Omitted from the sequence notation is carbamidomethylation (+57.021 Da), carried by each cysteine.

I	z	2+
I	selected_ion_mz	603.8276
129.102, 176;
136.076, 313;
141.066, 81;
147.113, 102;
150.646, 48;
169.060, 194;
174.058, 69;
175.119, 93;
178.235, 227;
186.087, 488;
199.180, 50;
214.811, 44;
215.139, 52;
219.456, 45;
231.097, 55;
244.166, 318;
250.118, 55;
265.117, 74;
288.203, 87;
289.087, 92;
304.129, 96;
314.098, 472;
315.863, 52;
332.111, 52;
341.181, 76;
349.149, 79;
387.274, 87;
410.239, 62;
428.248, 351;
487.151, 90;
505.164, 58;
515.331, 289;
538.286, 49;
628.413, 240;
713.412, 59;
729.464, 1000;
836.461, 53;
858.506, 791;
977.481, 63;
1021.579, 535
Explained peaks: 136.076 is imm(Y) | 169.060 is b2-NH3 | 175.119 is y1 | 186.087 is b2 | 215.139 is internal TI | 231.097 is internal ET | 288.203 is y2 | 349.149 is b3 | 387.274 is y3 | 515.331 is y4 | 628.413 is y5 | 729.464 is y6 | 858.506 is y7 | 1021.579 is y8
Likeliest peptide: ANYETIQVIR
Posterior probability: 99%
Modifications: none; Calculated monoisotopic mass: 1205.6404 Da; Cleavages seen: 8 of 9

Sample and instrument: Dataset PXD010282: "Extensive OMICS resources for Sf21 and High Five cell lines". Species listed for the study: Spodoptera frugiperda and Trichoplusia ni. Recorded for this sample: strain: High Five; material: cells; extract: tryptic peptides, high pH reversed-phase prefractionated; method: MaxQuant Andromeda peak list, HCD FTMS. Protease used: trypsin. Note that fragments of known charge are reported as if singly charged.